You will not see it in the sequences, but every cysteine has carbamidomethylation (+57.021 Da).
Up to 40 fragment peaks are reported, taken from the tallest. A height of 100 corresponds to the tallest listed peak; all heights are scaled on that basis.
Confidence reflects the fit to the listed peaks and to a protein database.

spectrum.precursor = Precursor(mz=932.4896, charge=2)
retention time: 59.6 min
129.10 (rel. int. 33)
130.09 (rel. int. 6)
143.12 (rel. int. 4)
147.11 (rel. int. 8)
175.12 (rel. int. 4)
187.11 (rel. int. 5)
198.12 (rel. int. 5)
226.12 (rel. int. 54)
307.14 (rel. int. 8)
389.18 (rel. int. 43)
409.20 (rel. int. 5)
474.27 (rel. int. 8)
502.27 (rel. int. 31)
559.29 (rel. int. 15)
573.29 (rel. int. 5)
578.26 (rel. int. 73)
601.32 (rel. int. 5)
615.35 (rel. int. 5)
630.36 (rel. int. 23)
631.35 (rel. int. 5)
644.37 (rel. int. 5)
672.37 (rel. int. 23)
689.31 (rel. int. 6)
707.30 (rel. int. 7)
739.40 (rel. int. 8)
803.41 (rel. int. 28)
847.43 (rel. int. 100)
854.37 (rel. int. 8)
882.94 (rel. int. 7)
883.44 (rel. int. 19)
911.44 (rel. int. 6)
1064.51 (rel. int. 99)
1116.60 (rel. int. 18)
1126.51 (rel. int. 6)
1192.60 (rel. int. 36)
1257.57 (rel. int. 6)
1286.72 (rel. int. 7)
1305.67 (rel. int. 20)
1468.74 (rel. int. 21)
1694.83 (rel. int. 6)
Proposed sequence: VAPQYLKPLFEPSSCK
Posterior probability: 99%
Alternative assignments: none in contention
Mods: only the fixed ones
Formula: C86H134N20O24S
Calculated monoisotopic mass: 1862.9601 Da
Mass error: +2.5 ppm
Share of listed intensity explained: 81%
Cleavages seen: 11 of 15
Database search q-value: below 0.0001
Order taken from the database: P3-Q4, P8-L9, P12-S14
Fragment annotation: y1 147.11, y2 307.14, y5 578.26, y6 707.30, y7 854.37, y9 1064.51, y10 1192.60, y11 1305.67, y12 1468.74, y14(2+) 847.43, y15(2+) 882.94, b5 559.29, b6 672.37, b11 1286.72, y1-H2O 129.10, y1-NH3 130.09, a2 143.12, PQ-CO internal 198.12, PQ internal 226.12, PQY internal 389.18, PQYL internal 502.27, PQYLK internal 630.36

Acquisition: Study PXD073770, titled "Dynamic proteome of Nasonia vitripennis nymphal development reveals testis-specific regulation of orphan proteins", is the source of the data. Taxon: Nasonia vitripennis. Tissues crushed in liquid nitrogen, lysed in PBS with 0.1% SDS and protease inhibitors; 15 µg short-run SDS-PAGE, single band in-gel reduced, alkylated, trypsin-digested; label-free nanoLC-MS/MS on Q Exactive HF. Proteolysis was carried out with trypsin. Instrument: Q Exactive HF.